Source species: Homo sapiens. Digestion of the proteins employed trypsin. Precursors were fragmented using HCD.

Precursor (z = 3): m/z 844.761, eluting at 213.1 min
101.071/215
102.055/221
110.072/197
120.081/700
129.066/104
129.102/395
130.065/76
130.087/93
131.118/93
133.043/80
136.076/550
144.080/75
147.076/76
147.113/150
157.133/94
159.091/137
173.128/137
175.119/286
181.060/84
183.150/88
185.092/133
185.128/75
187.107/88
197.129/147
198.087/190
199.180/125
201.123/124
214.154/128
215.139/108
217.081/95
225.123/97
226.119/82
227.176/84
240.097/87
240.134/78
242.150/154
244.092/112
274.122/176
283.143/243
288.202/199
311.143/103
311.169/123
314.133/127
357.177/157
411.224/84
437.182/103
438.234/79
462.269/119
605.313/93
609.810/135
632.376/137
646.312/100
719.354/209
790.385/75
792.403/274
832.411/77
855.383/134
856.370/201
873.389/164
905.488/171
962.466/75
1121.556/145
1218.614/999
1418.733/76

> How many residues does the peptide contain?
A total of 23 residues.

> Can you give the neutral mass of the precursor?
Computed: 2531.261 Da. Method: (m/z − 1.00728) × 3.

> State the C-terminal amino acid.
Arginine, R.

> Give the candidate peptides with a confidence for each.
QLDVSSNELQSLPSELC[Carbamidomethyl]GLSSLR (prob. 99%)

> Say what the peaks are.
1218.614: y11, 175.119: y1, 792.403: y7, 102.055: immonium E, 101.071: a1, 856.370: b8-NH3, 288.202: y2, 905.488: y8, 873.389: b8, 357.177: b3, 242.150: b2, 1121.556: y10, 632.376: y6, 609.810: y11 2+, 855.383: b8-H2O, 214.154: a2, 314.133: int(PSE), 462.269: y4, 225.123: b2-NH3, 133.043: immonium C(cam), 438.234: b4-H2O, 1418.733: y13

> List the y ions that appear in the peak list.
y1, y2, y4, y6, y7, y8, y10, y11 and y13.

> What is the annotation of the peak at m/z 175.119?
The signal at m/z 175.119 is annotated y1: the last residue (R), charge 1+.

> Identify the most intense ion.
m/z 1218.614 = y11; the last 11 residues (PSELCGLSSLR), charge 1+.

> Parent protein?
Leucine-rich repeat and calponin homology domain-containing protein 4 (LRCH4, O75427), residues 163 to 185.